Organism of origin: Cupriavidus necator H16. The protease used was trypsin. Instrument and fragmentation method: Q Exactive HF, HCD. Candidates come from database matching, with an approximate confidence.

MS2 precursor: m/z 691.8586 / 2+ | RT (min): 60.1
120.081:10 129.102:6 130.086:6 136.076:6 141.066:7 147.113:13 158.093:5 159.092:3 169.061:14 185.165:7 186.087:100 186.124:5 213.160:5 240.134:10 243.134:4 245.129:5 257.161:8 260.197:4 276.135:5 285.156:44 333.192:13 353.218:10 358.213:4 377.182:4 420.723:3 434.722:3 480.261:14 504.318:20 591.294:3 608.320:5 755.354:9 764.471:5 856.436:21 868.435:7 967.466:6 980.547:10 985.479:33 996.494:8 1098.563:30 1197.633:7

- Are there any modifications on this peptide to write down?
  No modifications to list.

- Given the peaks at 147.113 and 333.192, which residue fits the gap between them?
  A residue mass of 186.079, that of tryptophan (W), matches the observed gap of 186.079.

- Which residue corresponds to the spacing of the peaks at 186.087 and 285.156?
  They sit 99.069 apart, and that matches valine (V) (residue mass 99.068).

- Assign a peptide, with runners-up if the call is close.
  #1 ANVLETFQFWK 0.99

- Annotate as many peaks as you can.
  {"120.081": "imm(F)", "129.102": "y1-H2O", "130.086": "y1-NH3", "147.113": "y1", "158.093": "a2", "159.092": "imm(W)", "169.061": "b2-NH3", "185.165": "VL-CO internal", "186.087": "b2", "213.160": "VL internal", "243.134": "LE internal", "257.161": "a3", "276.135": "FQ internal", "285.156": "b3", "333.192": "y2", "377.182": "TFQ internal", "480.261": "y3", "591.294": "y4-NH3", "608.320": "y4", "856.436": "y6", "967.466": "y7-H2O", "985.479": "y7", "1098.563": "y8", "1197.633": "y9"}

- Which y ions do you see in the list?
  y1, y2, y3, y4, y6, y7, y8 and y9.

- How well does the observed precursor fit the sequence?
  Calculated m/z 691.8588 implies an error of -0.3 ppm.

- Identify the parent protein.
  3-isopropylmalate dehydrogenase (leuB3, Q0K8H0), residues 191 to 201.